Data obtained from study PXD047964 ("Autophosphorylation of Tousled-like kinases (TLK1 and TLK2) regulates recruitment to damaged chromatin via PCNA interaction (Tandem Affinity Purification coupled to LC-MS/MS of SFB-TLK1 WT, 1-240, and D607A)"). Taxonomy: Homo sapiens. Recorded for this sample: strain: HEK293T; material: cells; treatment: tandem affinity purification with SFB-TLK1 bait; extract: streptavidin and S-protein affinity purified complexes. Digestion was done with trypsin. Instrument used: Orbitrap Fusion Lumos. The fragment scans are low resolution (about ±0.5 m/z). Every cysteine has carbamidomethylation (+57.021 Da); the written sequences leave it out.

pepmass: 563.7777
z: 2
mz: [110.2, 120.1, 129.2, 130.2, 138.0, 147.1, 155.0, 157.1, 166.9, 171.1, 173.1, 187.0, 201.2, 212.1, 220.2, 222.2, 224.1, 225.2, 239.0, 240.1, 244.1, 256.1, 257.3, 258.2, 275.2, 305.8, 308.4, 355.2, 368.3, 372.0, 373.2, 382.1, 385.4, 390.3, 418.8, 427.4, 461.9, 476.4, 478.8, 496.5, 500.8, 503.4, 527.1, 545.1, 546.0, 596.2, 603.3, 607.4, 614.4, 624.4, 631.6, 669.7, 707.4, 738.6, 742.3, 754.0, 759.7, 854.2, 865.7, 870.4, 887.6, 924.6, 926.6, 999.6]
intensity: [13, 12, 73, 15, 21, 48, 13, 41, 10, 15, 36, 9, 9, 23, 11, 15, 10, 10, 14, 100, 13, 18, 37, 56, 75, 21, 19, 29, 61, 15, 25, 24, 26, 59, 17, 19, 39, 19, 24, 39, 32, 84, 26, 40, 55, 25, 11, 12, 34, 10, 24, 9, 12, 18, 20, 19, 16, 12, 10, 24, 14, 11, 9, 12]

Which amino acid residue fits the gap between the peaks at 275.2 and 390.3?
The step is 115.1; aspartate (D) has residue mass 115.0 and matches it.

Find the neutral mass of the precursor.
Mass (neutral) 1125.541 Da, computed as (m/z − 1.00728) × 2.

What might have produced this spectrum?
1) [-17.0265]-QQQQQLDQK 0.99

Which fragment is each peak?
  129.2 y_1-H2O
  147.1 y_1
  212.1 a_2
  222.2 b_2-H2O
  240.1 b_2
  257.3 y_2-H2O
  258.2 y_2-NH3
  275.2 y_2
  368.3 b_3
  373.2 y_3-NH3
  390.3 y_3
  503.4 y_4
  607.4 b_5-NH3
  624.4 b_5
  887.6 y_7

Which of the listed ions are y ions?
y1, y2, y3, y4 and y7.